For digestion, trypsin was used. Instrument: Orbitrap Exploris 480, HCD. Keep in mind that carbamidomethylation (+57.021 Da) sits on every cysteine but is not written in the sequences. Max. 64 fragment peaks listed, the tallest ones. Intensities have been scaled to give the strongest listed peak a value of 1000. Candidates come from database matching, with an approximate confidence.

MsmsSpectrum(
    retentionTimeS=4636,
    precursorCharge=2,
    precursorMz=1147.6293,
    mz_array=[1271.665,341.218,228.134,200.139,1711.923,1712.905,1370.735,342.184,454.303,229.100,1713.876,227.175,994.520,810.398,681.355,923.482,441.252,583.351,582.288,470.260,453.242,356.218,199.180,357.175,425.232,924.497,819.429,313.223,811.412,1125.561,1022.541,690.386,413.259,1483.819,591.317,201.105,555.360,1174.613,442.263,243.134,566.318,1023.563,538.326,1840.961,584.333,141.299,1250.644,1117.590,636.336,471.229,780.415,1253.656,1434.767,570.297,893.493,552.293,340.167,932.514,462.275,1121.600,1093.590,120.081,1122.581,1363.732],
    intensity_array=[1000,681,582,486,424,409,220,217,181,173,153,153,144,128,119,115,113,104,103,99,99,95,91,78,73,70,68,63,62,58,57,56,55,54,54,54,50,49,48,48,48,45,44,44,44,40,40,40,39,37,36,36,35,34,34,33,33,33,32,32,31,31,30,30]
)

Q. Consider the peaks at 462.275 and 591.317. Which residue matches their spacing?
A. Gap 129.042: glutamate (E), residue mass 129.043.

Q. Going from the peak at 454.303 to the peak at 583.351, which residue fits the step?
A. Spacing 129.048 -> glutamate (E), residue mass 129.043.

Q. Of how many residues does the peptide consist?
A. 22 amino acid residues.

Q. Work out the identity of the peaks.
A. y4 = 462.275 | y5 +E = 591.317 | y6 +V = 690.386 | y7 +E = 819.429 | y8 +I = 932.514 | y11 +GGA = 1117.590 | y12 +G = 1174.613 | y13 +P = 1271.665 | y13^2 = 636.336 | y14 +V = 1370.735 | y15 +I = 1483.819 | y17 +PM = 1711.923 | y18 +E = 1840.961 | b2 +NI = 228.134 | b3 +L = 341.218 | b4 +L = 454.303 | b5 +E = 583.351 | y13-18 = 1253.656 | b5-17 = 566.318 | a2 = 200.139 | a3 = 313.223 | IL-28 internal = 199.180 | PM-28 internal = 201.105 | IL internal = 227.175 | PM internal = 229.100 | LE internal = 243.134 | PMI internal = 342.184 | LLE internal = 356.218 | PMIV internal = 441.252 | LEPM internal = 471.229

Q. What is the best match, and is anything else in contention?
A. NILLEPMIVPGGGAIEVELAMK [very strong]

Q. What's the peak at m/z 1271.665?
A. The peak at m/z 1271.665 belongs to y13, i.e. the last 13 residues (PGGGAIEVELAMK), charge 1+.

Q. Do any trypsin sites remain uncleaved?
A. None were missed.

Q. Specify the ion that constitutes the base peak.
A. Ion y13 is the peak at m/z 1271.665: the last 13 residues (PGGGAIEVELAMK), charge 1+.

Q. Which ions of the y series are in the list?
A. y4, y5, y6, y7, y8, y11, y12, y13, y14, y15, y17 and y18.